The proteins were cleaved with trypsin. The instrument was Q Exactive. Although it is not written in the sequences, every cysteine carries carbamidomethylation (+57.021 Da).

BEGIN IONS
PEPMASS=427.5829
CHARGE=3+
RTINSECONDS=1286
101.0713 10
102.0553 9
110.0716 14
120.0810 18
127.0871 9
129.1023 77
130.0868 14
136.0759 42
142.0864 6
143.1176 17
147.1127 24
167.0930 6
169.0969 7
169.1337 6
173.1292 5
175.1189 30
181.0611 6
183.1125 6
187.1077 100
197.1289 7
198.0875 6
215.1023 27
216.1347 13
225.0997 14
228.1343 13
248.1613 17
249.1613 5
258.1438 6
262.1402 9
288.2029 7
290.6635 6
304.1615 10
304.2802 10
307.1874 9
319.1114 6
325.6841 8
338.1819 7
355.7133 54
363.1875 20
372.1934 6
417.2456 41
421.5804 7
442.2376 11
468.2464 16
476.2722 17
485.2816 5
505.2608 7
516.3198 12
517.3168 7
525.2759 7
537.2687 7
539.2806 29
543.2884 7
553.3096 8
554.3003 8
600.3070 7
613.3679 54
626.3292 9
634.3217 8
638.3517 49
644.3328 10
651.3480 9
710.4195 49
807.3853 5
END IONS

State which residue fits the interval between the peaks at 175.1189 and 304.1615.
The observed gap, 129.0426, agrees with the residue mass of glutamate (E), 129.0426.

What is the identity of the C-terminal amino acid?
It is arginine (R).

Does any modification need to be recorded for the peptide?
Nope.

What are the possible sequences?
QNLSKPPVIER
How sure: firm

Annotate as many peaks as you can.
a1 = 101.07, immonium E = 102.06, y1 = 175.12, b2-H2O = 225.10, y2 = 304.16, y5 2+ = 307.19, b6-H2O 2+ = 325.68, b3-H2O = 338.18, y6 2+ = 355.71, y3 = 417.25, prec-H2O 3+ = 421.58, b5-H2O = 553.31, y5 = 613.37, b6-NH3 = 651.35, y6 = 710.42

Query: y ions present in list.
y1, y2, y3, y5 and y6.

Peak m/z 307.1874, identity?
The m/z 307.1874 peak is y5 2+, meaning the last 5 residues (PVIER), charge 2+.

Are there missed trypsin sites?
None were missed.

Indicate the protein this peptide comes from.
Putative Lsm12 (TGGT1_232720, S7WJ57), residues 93 to 103.